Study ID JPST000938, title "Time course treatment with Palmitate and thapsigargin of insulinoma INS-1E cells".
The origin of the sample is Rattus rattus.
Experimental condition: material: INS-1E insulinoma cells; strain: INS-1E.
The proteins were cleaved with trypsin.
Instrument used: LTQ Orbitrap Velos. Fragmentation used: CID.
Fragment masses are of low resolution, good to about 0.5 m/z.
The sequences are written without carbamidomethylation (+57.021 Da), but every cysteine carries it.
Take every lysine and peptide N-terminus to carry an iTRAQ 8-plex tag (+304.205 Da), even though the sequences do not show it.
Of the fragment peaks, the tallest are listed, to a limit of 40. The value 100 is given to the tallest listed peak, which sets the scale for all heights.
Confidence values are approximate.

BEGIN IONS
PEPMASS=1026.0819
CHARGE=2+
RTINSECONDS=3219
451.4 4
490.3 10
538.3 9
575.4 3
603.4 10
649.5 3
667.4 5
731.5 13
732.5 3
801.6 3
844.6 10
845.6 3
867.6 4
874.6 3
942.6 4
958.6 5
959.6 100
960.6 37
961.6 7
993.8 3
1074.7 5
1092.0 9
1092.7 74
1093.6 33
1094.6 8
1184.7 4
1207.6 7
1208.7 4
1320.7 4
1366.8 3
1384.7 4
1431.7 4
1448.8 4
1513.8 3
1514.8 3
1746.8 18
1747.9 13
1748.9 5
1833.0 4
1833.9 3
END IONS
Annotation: y(1) +K = 451.4, y(2) +S = 538.3, y(3) +E = 667.4, y(5) +TV = 867.6, y(7) +PQ = 1092.7, y(8) +D = 1207.6, y(9) +L = 1320.7, y(10) +Q = 1448.8, b(2) +GQ = 490.3, b(3) +I = 603.4, b(4) +Q = 731.5, b(5) +L = 844.6, b(6) +D = 959.6, b(8) +PQ = 1184.7, b(10) +TV = 1384.7, b(11) +E = 1513.8, y(3)-H2O = 649.5, y(7)-H2O = 1074.7, y(10)-NH3 = 1431.7, b(6)-NH3 = 942.6, b(10)-H2O = 1366.8, a(3) = 575.4, b(4) 13C = 732.5, b(6) 13C = 960.6, y(7) 13C = 1093.6, y(8) 13C = 1208.7, b(11) 13C = 1514.8
Candidate peptides: {"GQIQLDPQTVESK": 0.99}
Chemical formula: C75[13C]14H151N23[15N]2O29
Calculated mass: 2050.1520 Da
Share of listed intensity explained: 81%
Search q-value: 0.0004
Protein: Active breakpoint cluster region-related protein (Abr, A0A0G2JTR4)
Residues: 594-606
Order not fixed by the main ion series: G1-Q2, P7-Q8, T9-V10